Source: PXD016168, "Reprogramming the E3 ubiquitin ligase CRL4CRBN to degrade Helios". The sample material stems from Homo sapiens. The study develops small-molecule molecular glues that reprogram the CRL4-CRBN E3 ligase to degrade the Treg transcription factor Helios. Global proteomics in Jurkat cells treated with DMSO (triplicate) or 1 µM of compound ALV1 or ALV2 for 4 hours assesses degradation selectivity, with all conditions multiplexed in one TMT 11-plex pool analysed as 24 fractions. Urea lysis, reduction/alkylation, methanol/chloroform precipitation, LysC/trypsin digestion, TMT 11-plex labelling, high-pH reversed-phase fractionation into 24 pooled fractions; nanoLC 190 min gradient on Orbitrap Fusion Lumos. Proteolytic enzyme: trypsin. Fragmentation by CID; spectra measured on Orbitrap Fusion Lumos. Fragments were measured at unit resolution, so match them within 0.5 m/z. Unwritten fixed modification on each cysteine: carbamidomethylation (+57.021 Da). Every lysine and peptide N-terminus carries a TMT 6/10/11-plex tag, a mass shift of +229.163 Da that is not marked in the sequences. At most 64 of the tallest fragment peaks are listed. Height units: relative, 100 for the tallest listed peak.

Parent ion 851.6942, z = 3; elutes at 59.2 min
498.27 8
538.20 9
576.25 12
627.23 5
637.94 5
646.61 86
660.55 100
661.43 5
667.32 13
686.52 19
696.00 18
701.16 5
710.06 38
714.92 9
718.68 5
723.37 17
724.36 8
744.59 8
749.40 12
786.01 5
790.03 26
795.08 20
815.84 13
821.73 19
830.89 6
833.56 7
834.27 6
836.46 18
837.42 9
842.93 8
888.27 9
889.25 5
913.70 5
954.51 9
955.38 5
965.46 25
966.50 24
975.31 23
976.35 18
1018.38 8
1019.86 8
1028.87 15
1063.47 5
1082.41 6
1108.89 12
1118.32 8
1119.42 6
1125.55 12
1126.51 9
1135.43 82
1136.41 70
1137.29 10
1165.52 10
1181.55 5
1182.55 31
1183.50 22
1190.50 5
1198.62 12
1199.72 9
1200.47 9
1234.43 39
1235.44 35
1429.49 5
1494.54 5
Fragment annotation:
498.27: y3+
627.23: y4+
888.27: y6+
975.31: y7+
1135.43: y8+
1234.43: y9+
686.52: y10++
714.92: y11++
795.08: y12++
576.25: b3+
723.37: b4+
836.46: b5+
965.46: b6+
1125.55: b7+
1182.55: b8+
660.55: b9++
710.06: b10++
790.03: b11++
833.56: b12++
1028.87: b15++
1108.89: b16++
1118.32: y8-NH3+
724.36: b4+ isotope
837.42: b5+ isotope
889.25: y6+ isotope
976.35: y7+ isotope
1119.42: y8-NH3+ isotope
1126.51: b7+ isotope
1136.41: y8+ isotope
1183.50: b8+ isotope
1235.44: y9+ isotope
Call: SCVFLECGHVCSCTECYR (confidence 99%)
Chemical formula: C101[13C]4H162N29[15N]O34S5; From protein: Mitochondrial ubiquitin ligase activator of NFKB 1 (MUL1, Q969V5); Protein positions: 311-328; Species: Homo sapiens; Observed mass: 2552.061 Da